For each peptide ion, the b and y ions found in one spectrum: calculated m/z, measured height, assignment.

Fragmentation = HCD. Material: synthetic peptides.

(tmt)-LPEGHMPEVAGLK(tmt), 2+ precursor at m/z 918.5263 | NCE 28
1. pico m/z 343.2543, int. 100 <b1>
2. pico m/z 376.2757, int. 23 <y1>
3. pico m/z 440.3070, int. 2 <b2>
4. pico m/z 489.3598, int. 5 <y2>
5. pico m/z 546.3813, int. 21 <y3>
6. pico m/z 569.3496, int. 19 <b3>
7. pico m/z 605.8444, int. 1 <y9++>
8. pico m/z 617.4184, int. 17 <y4>
9. pico m/z 626.3711, int. 9 <b4>
10. pico m/z 634.3552, int. 4 <y10++>
11. pico m/z 674.3500, int. 3 <b11++>
12. pico m/z 698.8765, int. 1 <y11++>
13. pico m/z 716.4868, int. 10 <y5>
14. pico m/z 730.8921, int. 1 <b12++>
15. pico m/z 747.4028, int. 97 <y12++>
16. pico m/z 763.4300, int. 25 <b5>
17. pico m/z 845.5294, int. 3 <y6>
18. pico m/z 894.4705, int. 48 <b6>
19. pico m/z 942.5822, int. 87 <y7>
20. pico m/z 1073.6227, int. 18 <y8>
21. pico m/z 1120.5658, int. 5 <b8>
22. pico m/z 1210.6815, int. 6 <y9>
23. pico m/z 1219.6343, int. 6 <b9>
24. pico m/z 1267.7030, int. 11 <y10>
25. pico m/z 1290.6714, int. 6 <b10>
26. pico m/z 1347.6929, int. 2 <b11>
27. pico m/z 1396.7456, int. 2 <y11>
28. pico m/z 1460.7769, int. 5 <b12>
29. pico m/z 1493.7983, int. 40 <y12>

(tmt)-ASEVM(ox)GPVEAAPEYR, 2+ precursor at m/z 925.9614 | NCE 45
1. pico m/z 175.1190, int. 58 <y1>
2. pico m/z 301.2073, int. 55 <b1>
3. pico m/z 338.1823, int. 79 <y2>
4. pico m/z 388.2393, int. 51 <b2>
5. pico m/z 418.2009, int. 2 <y7++>
6. pico m/z 467.2249, int. 3 <y3>
7. pico m/z 517.2819, int. 100 <b3>
8. pico m/z 564.2776, int. 27 <y4>
9. pico m/z 616.3503, int. 37 <b4>
10. pico m/z 618.2899, int. 7 <y11++>
11. pico m/z 635.3148, int. 11 <y5>
12. pico m/z 706.3519, int. 27 <y6>
13. pico m/z 763.3857, int. 5 <b5>
14. pico m/z 820.4072, int. 7 <b6>
15. pico m/z 835.3945, int. 5 <y7>
16. pico m/z 934.4629, int. 2 <y8>
17. pico m/z 1031.5156, int. 6 <y9>
18. pico m/z 1088.5371, int. 10 <y10>
19. pico m/z 1145.5710, int. 2 <b9>

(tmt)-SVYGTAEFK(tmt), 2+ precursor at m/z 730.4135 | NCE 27
1. pico m/z 317.2022, int. 75 <b1>
2. pico m/z 376.2757, int. 51 <y1>
3. pico m/z 416.2707, int. 100 <b2>
4. pico m/z 523.3442, int. 60 <y2>
5. pico m/z 579.3340, int. 52 <b3>
6. pico m/z 636.3555, int. 18 <b4>
7. pico m/z 652.3867, int. 28 <y3>
8. pico m/z 723.4238, int. 26 <y4>
9. pico m/z 737.4031, int. 20 <b5>
10. pico m/z 808.4402, int. 13 <b6>
11. pico m/z 824.4716, int. 11 <y5>
12. pico m/z 881.4930, int. 30 <y6>
13. pico m/z 937.4828, int. 23 <b7>
14. pico m/z 1044.5563, int. 28 <y7>
15. pico m/z 1143.6248, int. 10 <y8>

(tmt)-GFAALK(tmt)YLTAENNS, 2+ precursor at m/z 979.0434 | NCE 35
1. pico m/z 220.0928, int. 6 <y2>
2. pico m/z 287.1917, int. 24 <b1>
3. pico m/z 334.1357, int. 5 <y3>
4. pico m/z 434.2601, int. 31 <b2>
5. pico m/z 505.2972, int. 41 <b3>
6. pico m/z 576.3343, int. 49 <b4>
7. pico m/z 605.3734, int. 93 <b7++>
8. pico m/z 635.2631, int. 4 <y6>
9. pico m/z 661.9155, int. 75 <b8++>
10. pico m/z 689.4184, int. 39 <b5>
11. pico m/z 712.4393, int. 100 <b9++>
12. pico m/z 747.9579, int. 47 <b10++>
13. pico m/z 812.4792, int. 77 <b11++>
14. pico m/z 869.5006, int. 56 <b12++>
15. pico m/z 926.5221, int. 35 <b13++>
16. pico m/z 1046.6763, int. 35 <b6>
17. pico m/z 1209.7396, int. 20 <b7>
18. pico m/z 1268.6685, int. 13 <y9>
19. pico m/z 1322.8236, int. 16 <b8>
20. pico m/z 1381.7524, int. 7 <y10>
21. pico m/z 1423.8713, int. 8 <b9>

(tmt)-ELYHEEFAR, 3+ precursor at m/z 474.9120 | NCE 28
1. pico m/z 175.1190, int. 11 <y1>
2. pico m/z 246.1561, int. 4 <y2>
3. pico m/z 359.2128, int. 8 <b1>
4. pico m/z 386.7132, int. 47 <b4++>
5. pico m/z 393.2245, int. 19 <y3>
6. pico m/z 394.6879, int. 41 <y6++>
7. pico m/z 451.2345, int. 31 <b5++>
8. pico m/z 472.2969, int. 43 <b2>
9. pico m/z 476.2196, int. 3 <y7++>
10. pico m/z 515.7558, int. 19 <b6++>
11. pico m/z 522.2671, int. 46 <y4>
12. pico m/z 589.2900, int. 6 <b7++>
13. pico m/z 624.8085, int. 5 <b8++>
14. pico m/z 635.3602, int. 100 <b3>
15. pico m/z 651.3097, int. 90 <y5>
16. pico m/z 772.4191, int. 4 <b4>
17. pico m/z 788.3686, int. 12 <y6>

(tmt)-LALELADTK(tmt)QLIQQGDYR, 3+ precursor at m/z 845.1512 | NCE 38
1. pico m/z 175.1190, int. 12 <y1>
2. pico m/z 338.1823, int. 100 <y2>
3. pico m/z 343.2543, int. 25 <b1>
4. pico m/z 414.2914, int. 18 <b2>
5. pico m/z 453.2092, int. 1 <y3>
6. pico m/z 510.2307, int. 3 <y4>
7. pico m/z 527.3754, int. 10 <b3>
8. pico m/z 638.2892, int. 4 <y5>
9. pico m/z 656.4180, int. 21 <b4>
10. pico m/z 707.4395, int. 8 <b9++>
11. pico m/z 739.4199, int. 3 <y10++>
12. pico m/z 766.3478, int. 8 <y6>
13. pico m/z 769.5021, int. 9 <b5>
14. pico m/z 771.4688, int. 19 <b10++>
15. pico m/z 789.9437, int. 35 <y11++>
16. pico m/z 828.0108, int. 17 <b11++>
17. pico m/z 840.5392, int. 5 <b6>
18. pico m/z 847.4572, int. 4 <y12++>
19. pico m/z 879.4319, int. 6 <y7>
20. pico m/z 882.9757, int. 4 <y13++>
21. pico m/z 884.5529, int. 12 <b12++>
22. pico m/z 939.5178, int. 6 <y14++>
23. pico m/z 948.5822, int. 4 <b13++>
24. pico m/z 955.5662, int. 19 <b7>
25. pico m/z 992.5160, int. 5 <y8>
26. pico m/z 1004.0391, int. 3 <y15++>
27. pico m/z 1012.6115, int. 3 <b14++>
28. pico m/z 1041.1222, int. 2 <b15++>
29. pico m/z 1060.5811, int. 4 <y16++>
30. pico m/z 1096.0996, int. 6 <y17++>
31. pico m/z 1098.6356, int. 15 <b16++>
32. pico m/z 1120.5746, int. 3 <y9>
33. pico m/z 1180.1674, int. 2 <b17++>

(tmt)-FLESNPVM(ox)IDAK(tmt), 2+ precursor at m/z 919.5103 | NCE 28
1. pico m/z 376.2757, int. 17 <y1>
2. pico m/z 377.2386, int. 25 <b1>
3. pico m/z 447.3128, int. 100 <y2>
4. pico m/z 490.3227, int. 20 <b2>
5. pico m/z 562.3398, int. 17 <y3>
6. pico m/z 619.3653, int. 34 <b3>
7. pico m/z 675.4238, int. 11 <y4>
8. pico m/z 706.3973, int. 17 <b4>
9. pico m/z 820.4402, int. 55 <b5>
10. pico m/z 822.4592, int. 10 <y5>
11. pico m/z 1016.5614, int. 13 <b7>
12. pico m/z 1018.5804, int. 22 <y7>
13. pico m/z 1132.6234, int. 5 <y8>
14. pico m/z 1163.5968, int. 6 <b8>
15. pico m/z 1219.6554, int. 13 <y9>
16. pico m/z 1276.6809, int. 4 <b9>
17. pico m/z 1348.6980, int. 7 <y10>
18. pico m/z 1391.7078, int. 16 <b10>
19. pico m/z 1461.7821, int. 4 <y11>
20. pico m/z 1462.7449, int. 7 <b11>

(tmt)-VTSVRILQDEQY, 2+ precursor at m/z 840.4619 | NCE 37
1. pico m/z 182.0812, int. 8 <y1>
2. pico m/z 310.1397, int. 3 <y2>
3. pico m/z 329.2386, int. 28 <b1>
4. pico m/z 430.2863, int. 31 <b2>
5. pico m/z 443.2896, int. 3 <b6++>
6. pico m/z 499.8316, int. 4 <b7++>
7. pico m/z 517.3184, int. 20 <b3>
8. pico m/z 563.8609, int. 12 <b8++>
9. pico m/z 616.3867, int. 17 <b4>
10. pico m/z 621.3744, int. 100 <b9++>
11. pico m/z 685.8957, int. 30 <b10++>
12. pico m/z 749.9250, int. 21 <b11++>
13. pico m/z 772.4879, int. 5 <b5>
14. pico m/z 885.5719, int. 2 <b6>
15. pico m/z 998.6560, int. 5 <b7>
16. pico m/z 1064.5371, int. 4 <y8>
17. pico m/z 1126.7146, int. 3 <b8>
18. pico m/z 1163.6055, int. 4 <y9>
19. pico m/z 1241.7415, int. 13 <b9>
20. pico m/z 1250.6376, int. 7 <y10>
21. pico m/z 1351.6852, int. 24 <y11>
22. pico m/z 1370.7841, int. 5 <b10>

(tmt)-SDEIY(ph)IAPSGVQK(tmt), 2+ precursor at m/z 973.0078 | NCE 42
1. pico m/z 317.2022, int. 19 <b1>
2. pico m/z 376.2757, int. 66 <y1>
3. pico m/z 432.2292, int. 100 <b2>
4. pico m/z 458.2767, int. 4 <y7++>
5. pico m/z 504.3343, int. 34 <y2>
6. pico m/z 561.2718, int. 93 <b3>
7. pico m/z 603.4027, int. 11 <y3>
8. pico m/z 660.4242, int. 15 <y4>
9. pico m/z 674.3558, int. 54 <b4>
10. pico m/z 747.4562, int. 8 <y5>
11. pico m/z 844.5090, int. 47 <y6>
12. pico m/z 915.5461, int. 17 <y7>
13. pico m/z 917.3855, int. 45 <b5>
14. pico m/z 1028.6301, int. 4 <y8>
15. pico m/z 1030.4696, int. 12 <b6>
16. pico m/z 1101.5067, int. 9 <b7>

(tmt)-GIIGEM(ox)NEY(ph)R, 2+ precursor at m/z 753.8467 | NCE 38
1. pico m/z 175.1190, int. 61 <y1>
2. pico m/z 287.1917, int. 52 <b1>
3. pico m/z 400.2757, int. 100 <b2>
4. pico m/z 418.1486, int. 67 <y2>
5. pico m/z 513.3598, int. 58 <b3>
6. pico m/z 547.1912, int. 8 <y3>
7. pico m/z 570.3813, int. 24 <b4>
8. pico m/z 661.2341, int. 14 <y4>
9. pico m/z 699.4238, int. 59 <b5>
10. pico m/z 808.2695, int. 5 <y5>
11. pico m/z 846.4592, int. 5 <b6>
12. pico m/z 960.5022, int. 5 <b7>
13. pico m/z 994.3336, int. 8 <y7>
14. pico m/z 1089.5448, int. 4 <b8>
15. pico m/z 1107.4176, int. 4 <y8>
16. pico m/z 1332.5745, int. 7 <b9>

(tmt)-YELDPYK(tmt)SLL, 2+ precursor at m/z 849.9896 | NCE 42
1. pico m/z 393.2336, int. 43 <b1>
2. pico m/z 522.2761, int. 73 <b2>
3. pico m/z 635.3602, int. 17 <b3>
4. pico m/z 684.3842, int. 5 <b7++>
5. pico m/z 689.4759, int. 16 <y4>
6. pico m/z 727.9002, int. 4 <b8++>
7. pico m/z 750.3871, int. 100 <b4>
8. pico m/z 847.4399, int. 3 <b5>
9. pico m/z 852.5392, int. 5 <y5>
10. pico m/z 949.5920, int. 35 <y6>
11. pico m/z 1010.5032, int. 4 <b6>
12. pico m/z 1064.6189, int. 2 <y7>

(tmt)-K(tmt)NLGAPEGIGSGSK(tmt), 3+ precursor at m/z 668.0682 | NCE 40
1. pico m/z 294.2177, int. 6 <b1++>
2. pico m/z 351.2392, int. 23 <b2++>
3. pico m/z 376.2757, int. 30 <y1>
4. pico m/z 407.7812, int. 19 <b3++>
5. pico m/z 436.2919, int. 93 <b4++>
6. pico m/z 463.3078, int. 17 <y2>
7. pico m/z 471.8105, int. 65 <b5++>
8. pico m/z 520.3292, int. 46 <y3>
9. pico m/z 530.7955, int. 3 <y9++>
10. pico m/z 584.8582, int. 34 <b7++>
11. pico m/z 587.4281, int. 16 <b1>
12. pico m/z 607.3613, int. 29 <y4>
13. pico m/z 613.3689, int. 46 <b8++>
14. pico m/z 664.3827, int. 100 <y5>
15. pico m/z 669.9109, int. 8 <b9++>
16. pico m/z 698.4216, int. 5 <b10++>
17. pico m/z 701.4710, int. 14 <b2>
18. pico m/z 777.4668, int. 14 <y6>
19. pico m/z 814.5551, int. 10 <b3>
20. pico m/z 834.4882, int. 37 <y7>
21. pico m/z 871.5765, int. 36 <b4>
22. pico m/z 942.6136, int. 38 <b5>
23. pico m/z 963.5308, int. 15 <y8>
24. pico m/z 1060.5836, int. 30 <y9>
25. pico m/z 1131.6207, int. 3 <y10>
26. pico m/z 1168.7090, int. 6 <b7>
27. pico m/z 1188.6422, int. 7 <y11>
28. pico m/z 1225.7305, int. 6 <b8>

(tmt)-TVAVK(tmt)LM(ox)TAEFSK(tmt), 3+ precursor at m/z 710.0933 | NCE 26
1. pico m/z 331.2179, int. 22 <b1>
2. pico m/z 376.2757, int. 33 <y1>
3. pico m/z 430.2863, int. 19 <b2>
4. pico m/z 463.3078, int. 27 <y2>
5. pico m/z 479.3285, int. 33 <b5++>
6. pico m/z 501.3234, int. 13 <b3>
7. pico m/z 535.8705, int. 37 <b6++>
8. pico m/z 609.3882, int. 42 <b7++>
9. pico m/z 610.3762, int. 41 <y3>
10. pico m/z 659.9120, int. 29 <b8++>
11. pico m/z 695.4306, int. 100 <b9++>
12. pico m/z 739.4188, int. 26 <y4>
13. pico m/z 759.9519, int. 41 <b10++>
14. pico m/z 764.9441, int. 20 <y9++>
15. pico m/z 810.4559, int. 15 <y5>
16. pico m/z 814.4783, int. 9 <y10++>
17. pico m/z 833.4861, int. 23 <b11++>
18. pico m/z 899.5311, int. 17 <y12++>
19. pico m/z 911.5035, int. 12 <y6>

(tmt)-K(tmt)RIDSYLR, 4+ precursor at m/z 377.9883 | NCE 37
1. pico m/z 175.1190, int. 73 <y1>
2. pico m/z 248.5146, int. 24 <b2+++>
3. pico m/z 286.2093, int. 3 <b3+++>
4. pico m/z 288.2030, int. 52 <y2>
5. pico m/z 294.2177, int. 15 <b1++>
6. pico m/z 324.5516, int. 100 <b4+++>
7. pico m/z 353.5623, int. 12 <b5+++>
8. pico m/z 372.2682, int. 8 <b2++>
9. pico m/z 407.9167, int. 7 <b6+++>
10. pico m/z 428.8103, int. 4 <b3++>
11. pico m/z 451.2664, int. 51 <y3>
12. pico m/z 461.7589, int. 1 <y7++>
13. pico m/z 486.3238, int. 14 <b4++>
14. pico m/z 529.8398, int. 7 <b5++>
15. pico m/z 538.2984, int. 76 <y4>
16. pico m/z 587.4281, int. 2 <b1>
17. pico m/z 611.3714, int. 7 <b6++>
18. pico m/z 653.3253, int. 20 <y5>
19. pico m/z 766.4094, int. 8 <y6>